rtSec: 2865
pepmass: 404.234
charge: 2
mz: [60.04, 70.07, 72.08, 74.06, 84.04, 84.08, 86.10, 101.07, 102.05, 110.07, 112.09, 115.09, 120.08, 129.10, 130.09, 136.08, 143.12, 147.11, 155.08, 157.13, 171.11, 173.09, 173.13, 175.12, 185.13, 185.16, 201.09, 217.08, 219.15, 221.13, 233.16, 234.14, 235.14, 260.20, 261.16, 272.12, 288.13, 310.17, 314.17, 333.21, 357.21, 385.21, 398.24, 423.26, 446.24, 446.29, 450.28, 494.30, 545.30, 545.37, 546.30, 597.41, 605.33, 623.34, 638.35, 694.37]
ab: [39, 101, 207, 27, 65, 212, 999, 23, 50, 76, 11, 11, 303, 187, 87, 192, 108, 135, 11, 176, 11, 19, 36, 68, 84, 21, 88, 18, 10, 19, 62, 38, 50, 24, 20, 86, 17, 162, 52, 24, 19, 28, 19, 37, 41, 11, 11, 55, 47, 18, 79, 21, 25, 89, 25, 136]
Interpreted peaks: [(86.10, "imm. L/I"), (84.08, "imm. K-17"), (136.08, "imm. Y"), (129.10, "y1-18"), (157.13, "a2"), (310.17, "y2"), (694.37, "y6"), (147.11, "y1"), (623.34, "y5"), (201.09, "internal AE"), (130.09, "y1-17"), (272.12, "internal AEA"), (185.13, "b2"), (84.04, "imm. E-18"), (494.30, "y4"), (314.17, "b3"), (102.05, "imm. E"), (423.26, "y3"), (385.21, "b4"), (605.33, "y5-18"), (357.21, "a4"), (173.09, "internal AE-28")]
Candidate sequences:
- LAEALYK 0.99
Matched intensity: 65%
Bonds covered: 6 of 6
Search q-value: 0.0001

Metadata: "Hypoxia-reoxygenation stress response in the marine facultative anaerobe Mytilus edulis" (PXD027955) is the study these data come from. Sample: Mytilus edulis. Experimental condition: material: digestive gland mitochondria; extract: phosphoprotein enrichment; treatment: normoxic control. Digestion of the proteins employed trypsin. The spectra were recorded on Q Exactive.